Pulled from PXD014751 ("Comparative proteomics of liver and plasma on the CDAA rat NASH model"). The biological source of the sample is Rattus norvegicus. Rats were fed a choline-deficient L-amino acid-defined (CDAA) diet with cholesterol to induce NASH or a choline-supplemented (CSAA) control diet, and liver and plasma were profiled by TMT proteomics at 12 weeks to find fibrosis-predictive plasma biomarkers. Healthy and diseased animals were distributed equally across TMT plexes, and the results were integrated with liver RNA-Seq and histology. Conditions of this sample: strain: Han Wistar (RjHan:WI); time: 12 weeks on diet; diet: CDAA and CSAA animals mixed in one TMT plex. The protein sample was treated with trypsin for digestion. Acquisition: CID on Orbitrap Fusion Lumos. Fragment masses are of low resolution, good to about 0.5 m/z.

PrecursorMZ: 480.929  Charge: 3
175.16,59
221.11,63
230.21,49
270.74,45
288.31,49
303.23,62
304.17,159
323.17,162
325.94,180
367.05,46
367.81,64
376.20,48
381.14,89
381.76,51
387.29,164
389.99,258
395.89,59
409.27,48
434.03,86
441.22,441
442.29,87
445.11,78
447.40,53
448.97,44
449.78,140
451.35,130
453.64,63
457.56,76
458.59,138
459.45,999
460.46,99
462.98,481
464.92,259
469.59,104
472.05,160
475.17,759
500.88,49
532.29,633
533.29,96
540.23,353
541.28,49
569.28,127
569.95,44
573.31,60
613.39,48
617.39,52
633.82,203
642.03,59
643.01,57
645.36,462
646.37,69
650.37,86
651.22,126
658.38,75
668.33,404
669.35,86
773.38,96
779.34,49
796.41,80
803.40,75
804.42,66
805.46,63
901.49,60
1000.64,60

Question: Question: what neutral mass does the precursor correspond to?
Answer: The neutral mass is 1439.765 Da, from (m/z − 1.00728) × 3.

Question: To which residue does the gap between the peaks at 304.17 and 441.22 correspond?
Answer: Difference 137.05, in line with histidine (H) (residue mass 137.06).

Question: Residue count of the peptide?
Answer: It contains 11 residues.

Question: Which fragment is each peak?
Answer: {"532.29": "b4", "645.36": "b5", "441.22": "y3", "668.33": "y5", "540.23": "y4", "633.82": "b10++", "387.29": "b6++", "323.17": "b5++ or y8+++", "304.17": "y2", "451.35": "b7++", "569.28": "b9++", "533.29": "b4 isotope", "773.38": "b6", "381.14": "y10+++", "442.29": "y3 isotope", "669.35": "y5 isotope", "796.41": "y6", "646.37": "b5 isotope", "221.11": "y3++", "1000.64": "b8", "901.49": "b7", "175.16": "y1", "500.88": "b8++", "779.34": "y6-NH3", "541.28": "y4 isotope", "270.74": "y4++"}

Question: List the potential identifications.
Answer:
  (tmt)-ASSGLQQVHER 0.99

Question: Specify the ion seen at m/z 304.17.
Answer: The signal at m/z 304.17 is annotated y2: the last 2 residues (ER), charge 1+.

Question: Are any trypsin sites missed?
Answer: None present.